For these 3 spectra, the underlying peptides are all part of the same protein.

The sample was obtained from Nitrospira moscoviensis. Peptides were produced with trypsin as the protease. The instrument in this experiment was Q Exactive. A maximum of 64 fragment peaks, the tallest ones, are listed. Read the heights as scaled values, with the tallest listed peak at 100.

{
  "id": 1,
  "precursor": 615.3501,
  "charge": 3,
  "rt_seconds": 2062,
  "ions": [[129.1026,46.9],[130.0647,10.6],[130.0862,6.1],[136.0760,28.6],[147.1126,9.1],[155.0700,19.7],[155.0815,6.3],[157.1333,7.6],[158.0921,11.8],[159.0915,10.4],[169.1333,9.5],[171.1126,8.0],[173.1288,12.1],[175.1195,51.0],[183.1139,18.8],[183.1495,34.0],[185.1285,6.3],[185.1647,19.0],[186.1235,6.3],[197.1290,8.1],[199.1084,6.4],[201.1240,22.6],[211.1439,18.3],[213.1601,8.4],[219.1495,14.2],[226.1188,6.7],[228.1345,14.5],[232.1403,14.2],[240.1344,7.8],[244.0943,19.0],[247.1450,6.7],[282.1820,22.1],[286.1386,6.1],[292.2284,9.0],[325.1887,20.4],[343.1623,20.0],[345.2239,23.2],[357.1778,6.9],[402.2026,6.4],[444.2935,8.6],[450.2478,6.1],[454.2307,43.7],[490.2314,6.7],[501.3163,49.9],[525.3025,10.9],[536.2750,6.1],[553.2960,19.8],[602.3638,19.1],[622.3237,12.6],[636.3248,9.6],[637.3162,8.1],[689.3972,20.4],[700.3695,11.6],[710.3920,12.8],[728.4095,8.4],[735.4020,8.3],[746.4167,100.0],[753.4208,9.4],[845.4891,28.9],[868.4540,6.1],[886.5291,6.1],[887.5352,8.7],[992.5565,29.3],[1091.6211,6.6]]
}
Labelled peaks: 158.0921 [y1-NH3], 169.1333 [internal VP-CO], 171.1126 [internal IG], 173.1288 [a2], 175.1195 [y1], 183.1139 [b2-H2O], 183.1495 [internal PI-CO], 185.1647 [internal VI-CO], 197.1290 [internal VP], 201.1240 [b2], 211.1439 [internal PI], 213.1601 [internal VI], 219.1495 [internal VF-CO], 228.1345 [internal IN], 232.1403 [y2], 244.0943 [internal NE], 247.1450 [internal VF], 282.1820 [b3-H2O], 325.1887 [internal PIN], 343.1623 [internal NEV], 345.2239 [y3], 357.1778 [internal INE], 444.2935 [y4], 454.2307 [internal PINE], 490.2314 [internal NEVF], 501.3163 [y5], 553.2960 [internal PINEV], 602.3638 [y6], 689.3972 [y7], 700.3695 [internal PINEVF], 728.4095 [y8-H2O], 735.4020 [b7-H2O], 746.4167 [y8], 753.4208 [b7], 845.4891 [y9], 992.5565 [y10], 1091.6211 [y11]
Candidates: {"LSVPINEVFVGSTGVIGR": "99%"}

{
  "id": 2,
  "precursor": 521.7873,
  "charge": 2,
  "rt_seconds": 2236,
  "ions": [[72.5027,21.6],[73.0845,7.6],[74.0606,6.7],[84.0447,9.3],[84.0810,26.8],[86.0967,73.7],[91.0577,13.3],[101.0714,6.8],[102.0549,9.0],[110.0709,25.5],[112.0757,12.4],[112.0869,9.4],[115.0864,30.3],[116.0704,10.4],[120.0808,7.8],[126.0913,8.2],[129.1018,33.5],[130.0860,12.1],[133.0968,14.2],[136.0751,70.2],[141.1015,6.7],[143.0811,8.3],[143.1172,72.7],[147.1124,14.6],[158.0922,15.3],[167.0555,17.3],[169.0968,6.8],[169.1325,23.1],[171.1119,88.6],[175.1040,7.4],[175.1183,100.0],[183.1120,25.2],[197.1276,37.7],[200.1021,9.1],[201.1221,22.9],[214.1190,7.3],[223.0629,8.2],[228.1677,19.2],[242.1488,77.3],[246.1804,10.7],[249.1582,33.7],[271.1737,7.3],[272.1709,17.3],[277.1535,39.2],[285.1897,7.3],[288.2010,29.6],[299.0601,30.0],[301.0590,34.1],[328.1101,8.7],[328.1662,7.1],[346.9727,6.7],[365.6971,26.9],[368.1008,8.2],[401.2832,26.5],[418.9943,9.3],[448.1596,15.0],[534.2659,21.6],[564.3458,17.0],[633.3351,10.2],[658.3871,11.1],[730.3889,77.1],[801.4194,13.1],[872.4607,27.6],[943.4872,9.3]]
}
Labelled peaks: 86.0967 [immonium L/I], 112.0869 [immonium R-NH3], 115.0864 [internal AA-CO], 141.1015 [internal AP-CO], 143.0811 [internal AA], 143.1172 [a2], 158.0922 [y1-NH3], 169.0968 [internal AP], 169.1325 [internal PV-CO], 171.1119 [b2], 175.1183 [y1], 197.1276 [internal PV], 214.1190 [internal AAA], 242.1488 [b3], 328.1662 [internal PVM], 365.6971 [y6^2+], 534.2659 [y4], 633.3351 [y5], 730.3889 [y6], 801.4194 [y7], 872.4607 [y8], 943.4872 [y9]
Candidates: {"VAAAPVMLDR": "98%"}

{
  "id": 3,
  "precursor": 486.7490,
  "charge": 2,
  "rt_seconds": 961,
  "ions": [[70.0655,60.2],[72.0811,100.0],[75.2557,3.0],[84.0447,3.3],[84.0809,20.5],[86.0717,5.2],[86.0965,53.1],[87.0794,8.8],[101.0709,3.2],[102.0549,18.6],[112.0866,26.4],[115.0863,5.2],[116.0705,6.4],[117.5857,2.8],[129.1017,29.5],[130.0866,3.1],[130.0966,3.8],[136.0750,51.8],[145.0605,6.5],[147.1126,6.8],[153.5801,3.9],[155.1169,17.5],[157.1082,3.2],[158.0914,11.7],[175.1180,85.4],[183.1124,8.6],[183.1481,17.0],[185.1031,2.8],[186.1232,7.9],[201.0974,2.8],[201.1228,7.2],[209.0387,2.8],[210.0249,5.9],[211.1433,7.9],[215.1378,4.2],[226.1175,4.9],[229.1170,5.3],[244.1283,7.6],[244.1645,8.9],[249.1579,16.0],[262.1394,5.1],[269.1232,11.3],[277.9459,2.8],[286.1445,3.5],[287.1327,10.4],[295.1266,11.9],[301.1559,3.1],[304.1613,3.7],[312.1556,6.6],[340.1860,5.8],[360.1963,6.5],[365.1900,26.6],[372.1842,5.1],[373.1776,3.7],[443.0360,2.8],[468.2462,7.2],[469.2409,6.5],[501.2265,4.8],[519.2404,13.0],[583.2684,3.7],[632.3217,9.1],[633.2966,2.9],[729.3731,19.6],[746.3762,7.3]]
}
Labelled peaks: 70.0655 [immonium P], 72.0811 [immonium V], 84.0447 [immonium E-H2O], 84.0809 [immonium K-NH3], 86.0965 [immonium L/I], 101.0709 [immonium Q], 102.0549 [immonium E], 129.1017 [y1-H2O], 130.0866 [y1-NH3], 145.0605 [b2], 147.1126 [y1], 226.1175 [b3-H2O], 244.1283 [b3], 262.1394 [y2], 340.1860 [internal PIE], 365.1900 [y6^2+], 372.1842 [y3-H2O], 468.2462 [internal PIEQ], 501.2265 [y4-H2O], 519.2404 [y4], 583.2684 [internal PIEQD], 632.3217 [y5], 729.3731 [y6]
Candidates: {"SGVPIEQDK": "95%"}

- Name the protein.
  Arginine biosynthesis bifunctional protein ArgJ (argJ, A0A0K2GBD1).

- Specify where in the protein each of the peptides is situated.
  VAAAPVMLDR (51-60), LSVPINEVFVGSTGVIGR (101-118), SGVPIEQDK (326-334).

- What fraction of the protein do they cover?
  Residues covered: 37; residues in the protein: 401; coverage: 9%.